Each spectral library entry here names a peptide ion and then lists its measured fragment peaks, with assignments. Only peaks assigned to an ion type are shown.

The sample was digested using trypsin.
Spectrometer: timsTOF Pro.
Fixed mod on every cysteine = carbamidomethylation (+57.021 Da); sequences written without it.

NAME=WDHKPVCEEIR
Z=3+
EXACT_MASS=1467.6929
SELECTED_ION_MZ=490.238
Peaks
(1030.535, 21%) <y8>
(902.437, 100%) <y7>
(805.385, 17%) <y6>
(706.316, 84%) <y5>
(689.291, 14%) <y5-NH3>
(615.246, 11%) <PVCEE internal>
(584.306, 12%) <y9++>
(550.239, 49%) <b4-NH3>
(546.286, 55%) <y4>
(439.172, 9%) <b3>
(419.120, 15%) <CEE internal>
(417.246, 19%) <y3>
(382.203, 9%) <b6++>
(344.657, 5%) <y5-H2O++>
(288.199, 12%) <y2>
(271.179, 7%) <y2-NH3>
(253.091, 15%) <DH internal>
//
Confidence in the match: 99%

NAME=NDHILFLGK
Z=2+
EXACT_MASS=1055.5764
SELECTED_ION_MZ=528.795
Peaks
(740.370, 30%) <b6>
(712.371, 13%) <a6>
(690.449, 26%) <y6>
(593.305, 40%) <b5>
(577.375, 31%) <y5>
(576.270, 11%) <b5-NH3>
(565.310, 9%) <a5>
(480.218, 74%) <b4>
(479.260, 11%) <DHIL internal>
(463.195, 19%) <b4-NH3>
(374.245, 7%) <ILF internal>
(367.135, 100%) <b3>
(350.109, 24%) <b3-NH3>
(349.124, 57%) <b3-H2O>
(339.139, 12%) <a3>
(317.217, 13%) <y3>
(253.091, 7%) <DH internal>
(230.076, 7%) <b2>
//
Confidence in the match: 99%

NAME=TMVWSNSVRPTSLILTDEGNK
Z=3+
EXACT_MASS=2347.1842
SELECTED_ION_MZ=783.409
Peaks
(2247.153, 17%) <y20>
(1830.952, 100%) <y17>
(1629.871, 56%) <y15>
(1542.840, 10%) <y14>
(1443.775, 36%) <y13>
(1241.609, 17%) <b11-H2O>
(889.461, 24%) <y8>
(872.459, 17%) <y16++>
(776.372, 55%) <y7>
(663.294, 44%) <y6>
(644.342, 8%) <y12++>
(562.250, 11%) <y5>
(318.176, 9%) <y3>
//
Confidence in the match: 90%

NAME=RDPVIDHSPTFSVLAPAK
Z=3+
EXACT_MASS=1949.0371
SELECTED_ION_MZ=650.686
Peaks
(1635.832, 7%) <b15>
(1564.815, 11%) <b14>
(1546.794, 8%) <b14-H2O>
(1451.732, 19%) <b13>
(1433.716, 45%) <b13-H2O>
(1423.728, 16%) <a13>
(1352.656, 25%) <b12>
(1334.648, 50%) <b12-H2O>
(1247.602, 9%) <b11-H2O>
(1030.588, 20%) <y10>
(920.453, 39%) <b8>
(892.464, 17%) <a8>
(833.425, 36%) <b7>
(832.492, 14%) <y8>
(805.429, 13%) <a7>
(726.370, 8%) <b13++>
(696.366, 100%) <b6>
(685.423, 10%) <y7>
(633.318, 6%) <b11++>
(619.324, 7%) <y12-NH3++>
(581.337, 20%) <b5>
(551.275, 6%) <b10-NH3++>
(499.325, 6%) <y5>
(468.255, 10%) <b4>
(440.260, 7%) <a4>
(386.238, 11%) <y4>
(315.200, 8%) <y3>
//
Confidence in the match: 99%